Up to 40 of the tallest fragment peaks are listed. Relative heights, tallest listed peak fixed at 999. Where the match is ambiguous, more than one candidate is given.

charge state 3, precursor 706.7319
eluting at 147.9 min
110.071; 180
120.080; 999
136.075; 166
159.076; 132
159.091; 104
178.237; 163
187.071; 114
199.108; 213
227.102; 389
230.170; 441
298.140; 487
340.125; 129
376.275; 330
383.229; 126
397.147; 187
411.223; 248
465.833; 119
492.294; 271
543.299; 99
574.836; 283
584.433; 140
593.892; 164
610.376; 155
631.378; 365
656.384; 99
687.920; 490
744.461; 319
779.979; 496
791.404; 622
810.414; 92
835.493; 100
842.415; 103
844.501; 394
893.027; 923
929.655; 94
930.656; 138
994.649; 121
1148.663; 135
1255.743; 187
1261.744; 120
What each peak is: F immonium (120.08), y(14)++ (893.03), y(7) (791.40), y(12)++ (779.98), y(10)++ (687.92), int PEA (298.14), intact tag (230.17), y(13)++ (844.50), int PE (227.10), y(9)++ (631.38), y(11)++ (744.46), y(8)++ (574.84), y(4) (492.29), int PEAI (411.22), int PE-CO (199.11), int IIK(tmt) (584.43), y(8) (1148.66), a(2) (159.08), y(9) (1261.74), b(2) (187.07), y(13)-H2O++ (835.49)
Suggested sequence: DAFPEAIIIK(tmt)PSDIFGR [0.99]
Mass error: +0.7 ppm; Cleavages seen: 10 of 16; Observed mass: 2117.174 Da; Order taken from the database: D1-A2, P11-D13, I14-R17

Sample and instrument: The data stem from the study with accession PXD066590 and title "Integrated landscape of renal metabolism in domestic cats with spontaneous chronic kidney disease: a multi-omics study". Organism: Felis catus. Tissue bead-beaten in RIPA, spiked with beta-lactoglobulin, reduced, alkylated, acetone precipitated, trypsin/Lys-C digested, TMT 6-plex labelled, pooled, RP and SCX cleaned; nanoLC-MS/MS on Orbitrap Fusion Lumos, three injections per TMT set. Recorded for this sample: material: kidney medulla. Digested with trypsin. Instrument: Orbitrap Fusion Lumos.